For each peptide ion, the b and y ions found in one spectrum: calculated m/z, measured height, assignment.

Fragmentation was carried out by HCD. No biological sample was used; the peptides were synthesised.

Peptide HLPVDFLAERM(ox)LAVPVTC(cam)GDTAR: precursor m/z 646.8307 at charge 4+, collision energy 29
175.119 <57> "y1"
246.156 <22> "y2"
251.150 <979> "b2"
340.145 <108> "y6++"
347.204 <142> "y3"
348.203 <28> "b3"
355.187 <9> "b6++"
390.669 <177> "y7++"
393.549 <8> "b10+++"
411.729 <64> "b7++"
440.203 <11> "y8++"
442.561 <81> "b11+++"
447.248 <30> "b8++"
462.231 <62> "y4"
488.729 <869> "y9++"
503.934 <61> "b13+++"
519.252 <406> "y5"
538.264 <66> "y10++"
562.298 <100> "b5"
589.819 <22> "b10++"
663.337 <258> "b11++"
679.283 <447> "y6"
689.357 <19> "b18+++"
709.367 <141> "b6"
719.879 <297> "b12++"
755.398 <906> "b13++"
780.331 <963> "y7"
804.932 <1000> "b14++"
822.451 <34> "b7"
846.414 <9> "y15++"
853.458 <13> "b15++"
879.399 <146> "y8"
881.932 <13> "y16++"
893.488 <12> "b8"
902.993 <66> "b16++"
953.516 <9> "b17++"
976.452 <531> "y9"
1075.520 <26> "y10"
1178.632 <7> "b10"
1259.641 <115> "y12"

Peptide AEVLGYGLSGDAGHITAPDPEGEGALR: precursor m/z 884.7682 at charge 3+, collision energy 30
175.119 <95> "y1"
201.087 <814> "b2"
288.203 <16> "y2"
300.155 <696> "b3"
413.239 <82> "b4"
414.714 <70> "y8++"
416.262 <92> "y4"
470.261 <168> "b5"
520.754 <36> "y10++"
545.304 <19> "y5"
602.326 <110> "y6"
633.324 <35> "b6"
664.318 <14> "b14++"
690.346 <21> "b7"
731.868 <47> "y14++"
760.379 <32> "y15++"
795.897 <53> "y16++"
803.430 <18> "b8"
828.421 <1000> "y8"
853.411 <23> "y17++"
881.921 <72> "y18++"
925.437 <172> "y19++"
943.448 <40> "y9"
981.979 <77> "y20++"
1010.490 <277> "y21++"
1040.501 <443> "y10"
1092.022 <139> "y22++"
1111.538 <225> "y11"
1120.533 <428> "y23++"
1177.075 <134> "y24++"
1212.585 <311> "y12"
1325.670 <115> "y13"
1462.729 <31> "y14"
1519.750 <25> "y15"
1590.787 <22> "y16"

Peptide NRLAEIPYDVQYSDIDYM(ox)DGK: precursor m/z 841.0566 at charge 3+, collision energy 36
147.113 <35> "y1"
204.134 <160> "y2"
271.151 <55> "b2"
319.161 <147> "y3"
349.203 <14> "b6++"
384.235 <28> "b3"
397.730 <41> "b7++"
455.272 <70> "b4"
466.197 <172> "y4"
584.315 <1000> "b5"
629.260 <176> "y5"
697.399 <966> "b6"
731.870 <11> "b12++"
744.287 <165> "y6"
857.371 <82> "y7"
957.515 <85> "b8"
972.398 <53> "y8"
1059.430 <135> "y9"
1072.542 <898> "b9"
1171.611 <91> "b10"
1222.493 <91> "y10"
1299.669 <87> "b11"
1350.552 <15> "y11"

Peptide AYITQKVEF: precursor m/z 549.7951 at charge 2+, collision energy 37
166.086 <1000> "y1"
235.108 <810> "b2"
348.192 <98> "b3"
522.292 <342> "y4"
650.351 <110> "y5"
751.398 <208> "y6"
864.483 <123> "y7"

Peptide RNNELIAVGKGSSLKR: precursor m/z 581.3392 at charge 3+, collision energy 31
175.119 <945> "y1"
257.622 <53> "b4++"
295.685 <19> "y5++"
303.214 <47> "y2"
314.164 <113> "b5++"
324.195 <83> "y6++"
370.706 <242> "b6++"
385.194 <19> "b3"
388.243 <246> "y7++"
406.225 <204> "b7++"
416.298 <41> "y3"
416.754 <444> "y8++"
466.288 <309> "y9++"
501.806 <216> "y10++"
503.330 <68> "y4"
514.237 <308> "b4"
576.828 <57> "b11++"
590.362 <161> "y5"
627.321 <734> "b5"
647.383 <1000> "y6"
720.402 <27> "b14++"
740.405 <490> "b6"
775.478 <173> "y7"
784.449 <173> "b15++"
793.455 <46> "y15++"
811.442 <711> "b7"
832.500 <826> "y8"
910.510 <372> "b8"
931.568 <201> "y9"
967.532 <182> "b9"
1002.605 <171> "y10"
1095.627 <29> "b10"
1115.690 <22> "y11"

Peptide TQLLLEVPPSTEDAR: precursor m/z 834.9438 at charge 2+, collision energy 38
175.119 <154> "y1"
230.114 <914> "b2"
246.156 <647> "y2"
343.198 <530> "b3"
361.183 <97> "y3"
456.282 <109> "b4"
569.366 <22> "b5"
678.305 <59> "y6"
775.358 <96> "y7"
872.411 <1000> "y8"
971.479 <235> "y9"
1100.522 <193> "y10"
1213.606 <200> "y11"
1326.690 <85> "y12"
1439.774 <18> "y13"

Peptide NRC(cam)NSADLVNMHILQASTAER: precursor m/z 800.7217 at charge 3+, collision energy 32
175.119 <232> "y1"
304.162 <25> "y2"
375.199 <19> "y3"
409.664 <89> "b7++"
466.206 <141> "b8++"
476.246 <44> "y4"
515.740 <126> "b9++"
563.304 <235> "y10++"
572.762 <152> "b10++"
628.824 <24> "y11++"
632.257 <20> "b5"
634.315 <258> "y6"
638.282 <93> "b11++"
685.846 <75> "y12++"
703.294 <52> "b6"
706.812 <520> "b12++"
735.380 <40> "y13++"
762.374 <355> "y7"
763.354 <293> "b13++"
791.922 <157> "y14++"
818.321 <517> "b7"
819.896 <112> "b14++"
875.458 <1000> "y8"
883.925 <73> "b15++"
884.954 <19> "y16++"
919.443 <50> "b16++"
931.405 <335> "b8"
988.542 <569> "y9"
1030.474 <192> "b9"
1065.507 <23> "y19++"
1125.601 <247> "y10"
1144.516 <296> "b10"
1256.642 <69> "y11"
1275.557 <395> "b11"
1370.685 <107> "y12"

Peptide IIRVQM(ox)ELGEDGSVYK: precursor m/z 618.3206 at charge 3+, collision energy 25
147.113 <25> "y1"
227.175 <42> "b2"
310.176 <56> "y2"
379.223 <78> "b6++"
383.277 <53> "b3"
443.744 <442> "b7++"
482.345 <22> "b4"
484.240 <57> "y9++"
500.286 <159> "b8++"
528.797 <58> "b9++"
553.298 <98> "y5"
610.404 <91> "b5"
668.325 <163> "y6"
757.439 <25> "b6"
797.368 <151> "y7"
813.893 <151> "y14++"
854.389 <1000> "y8"
870.435 <60> "y15++"
886.482 <398> "b7"
967.473 <142> "y9"
999.566 <49> "b8"
1056.587 <18> "b9"
1096.516 <42> "y10"

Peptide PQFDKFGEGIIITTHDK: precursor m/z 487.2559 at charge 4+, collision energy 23
147.113 <37> "y1"
200.103 <11> "y3++"
226.119 <130> "b2"
250.627 <40> "y4++"
262.140 <42> "y2"
301.151 <177> "y5++"
357.693 <157> "y6++"
373.187 <54> "b3"
382.192 <36> "b6++"
399.199 <120> "y3"
410.703 <8> "b7++"
414.235 <64> "y7++"
444.238 <62> "y12+++"
486.937 <177> "y13+++"
488.214 <69> "b4"
499.287 <44> "y9++"
500.246 <293> "y4"
503.735 <114> "b9++"
525.279 <13> "y14+++"
560.277 <754> "b10++"
563.809 <11> "y10++"
574.302 <172> "y15+++"
592.320 <57> "y11++"
600.637 <66> "b16+++"
601.294 <1000> "y5"
616.309 <67> "b5"
616.819 <718> "b11++"
616.988 <40> "y16+++"
665.854 <31> "y12++"
673.361 <81> "b12++"
714.378 <329> "y6"
827.462 <78> "y7"
949.441 <12> "b8"
1006.463 <33> "b9"
1119.547 <83> "b10"
1232.631 <10> "b11"

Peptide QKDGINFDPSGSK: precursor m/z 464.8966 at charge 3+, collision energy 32
147.113 <97> "y1"
234.145 <42> "y2"
238.129 <147> "y5++"
291.166 <135> "y3"
378.198 <174> "y4"
402.206 <83> "b7++"
429.209 <40> "b4"
475.251 <1000> "y5"
542.293 <15> "b5"
590.278 <149> "y6"
737.346 <102> "y7"
851.389 <50> "y8"

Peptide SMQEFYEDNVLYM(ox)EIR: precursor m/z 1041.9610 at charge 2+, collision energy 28
175.119 <279> "y1"
219.080 <189> "b2"
288.203 <217> "y2"
347.138 <368> "b3"
417.246 <378> "y3"
476.181 <539> "b4"
564.281 <492> "y4"
623.249 <345> "b5"
727.344 <903> "y5"
786.313 <170> "b6"
804.374 <17> "y12++"
840.428 <1000> "y6"
915.355 <100> "b7"
932.925 <87> "y14++"
939.497 <182> "y7"
998.445 <16> "y15++"
1030.382 <41> "b8"
1053.540 <301> "y8"
1144.425 <64> "b9"
1168.567 <525> "y9"
1243.494 <234> "b10"
1297.609 <766> "y10"
1356.578 <59> "b11"
1460.673 <749> "y11"
1607.741 <309> "y12"
1736.784 <93> "y13"

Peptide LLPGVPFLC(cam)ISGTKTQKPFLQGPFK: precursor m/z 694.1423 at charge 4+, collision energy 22
147.113 <15> "y1"
227.175 <365> "b2"
467.263 <24> "y8++"
480.318 <58> "b5"
646.349 <14> "y17+++"
760.435 <12> "y13++"
765.417 <520> "y20+++"
788.946 <23> "y14++"
798.440 <38> "y21+++"
817.447 <50> "y22+++"
832.462 <44> "y15++"
836.466 <13> "y7"
849.798 <1000> "y23+++"
889.004 <14> "y16++"
933.519 <13> "y8"
969.019 <14> "y17++"
1147.622 <48> "y20++"